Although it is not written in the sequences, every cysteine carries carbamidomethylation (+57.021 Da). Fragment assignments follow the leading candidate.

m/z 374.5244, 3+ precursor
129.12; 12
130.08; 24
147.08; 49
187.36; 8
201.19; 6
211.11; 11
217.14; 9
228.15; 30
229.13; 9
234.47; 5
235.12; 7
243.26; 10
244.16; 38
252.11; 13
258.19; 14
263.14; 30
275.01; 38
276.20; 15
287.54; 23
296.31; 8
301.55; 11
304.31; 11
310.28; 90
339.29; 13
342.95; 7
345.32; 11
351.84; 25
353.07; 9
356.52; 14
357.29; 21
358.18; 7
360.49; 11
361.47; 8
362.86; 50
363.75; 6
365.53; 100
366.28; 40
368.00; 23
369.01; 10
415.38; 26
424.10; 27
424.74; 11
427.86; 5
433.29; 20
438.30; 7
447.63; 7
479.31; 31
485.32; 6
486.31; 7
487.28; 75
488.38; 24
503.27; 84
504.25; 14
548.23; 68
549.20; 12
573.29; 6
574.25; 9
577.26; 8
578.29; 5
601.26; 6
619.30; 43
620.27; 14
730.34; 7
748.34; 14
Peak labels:
b5++ 310.28
y4 503.27
b4 548.23
y1 147.08
b5 619.30
b4++ or y2 275.01
b8-H2O++ 479.31
b7++ 424.10
b7-H2O++ 415.38
y1-NH3 130.08
b3 433.29
b6 748.34
y4 iso1 504.25
b5 iso1 620.27
y4++ 252.11
a1 or y1-H2O 129.12
b4 iso1 549.20
y6++ 345.32
b2 304.31
y5 574.25
b3++ 217.14
b6-H2O 730.34
y4-NH3 486.31
y4-H2O 485.32
b5-H2O 601.26
Top candidate: RFEDAEVQK 0.99
PTMs: none; Monoisotopic mass: 1120.5513 Da; Intensity explained: 47%; Backbone bonds with an ion: 7 of 8; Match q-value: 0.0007

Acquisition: Sample origin: Magallana gigas. Proteolysis was carried out with trypsin. Expect fragment mass errors of up to 0.5 m/z.